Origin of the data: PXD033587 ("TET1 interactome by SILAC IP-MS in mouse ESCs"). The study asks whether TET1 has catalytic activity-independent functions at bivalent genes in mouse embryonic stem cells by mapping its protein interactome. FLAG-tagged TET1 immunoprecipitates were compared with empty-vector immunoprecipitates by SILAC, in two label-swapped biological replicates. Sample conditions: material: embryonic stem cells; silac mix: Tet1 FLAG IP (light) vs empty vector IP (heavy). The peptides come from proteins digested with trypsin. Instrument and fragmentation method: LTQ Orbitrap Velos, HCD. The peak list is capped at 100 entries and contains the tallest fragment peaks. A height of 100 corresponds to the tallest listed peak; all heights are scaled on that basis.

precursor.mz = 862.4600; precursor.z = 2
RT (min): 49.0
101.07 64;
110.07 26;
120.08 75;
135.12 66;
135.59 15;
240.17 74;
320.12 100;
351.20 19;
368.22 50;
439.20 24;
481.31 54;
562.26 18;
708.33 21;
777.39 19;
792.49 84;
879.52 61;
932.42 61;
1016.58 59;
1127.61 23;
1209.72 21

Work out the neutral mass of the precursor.
The neutral mass is 1722.905 Da, from (m/z − 1.00728) × 2.

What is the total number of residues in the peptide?
A total of 15 residues.

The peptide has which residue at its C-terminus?
K, lysine.

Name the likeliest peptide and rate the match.
FGDFLQHSPTILQSK[Label:13C(6)]
Posterior probability: 0.99

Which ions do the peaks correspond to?
101.07 is imm Q | 110.07 is imm H | 120.08 is imm F | 135.12 is y(1)-H2O | 240.17 is y(2) | 320.12 is b(3) | 351.20 is y(3)-NH3 | 368.22 is y(3) | 481.31 is y(4) | 562.26 is b(5)-H2O | 708.33 is b(6) | 777.39 is b(14)-H2O++ | 792.49 is y(7) | 879.52 is y(8) | 932.42 is b(8) | 1016.58 is y(9) | 1127.61 is y(10)-NH3

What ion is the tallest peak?
For m/z 320.12, the assignment is b(3): the first 3 residues (FGD), charge 1+.

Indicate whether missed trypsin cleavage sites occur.
Zero.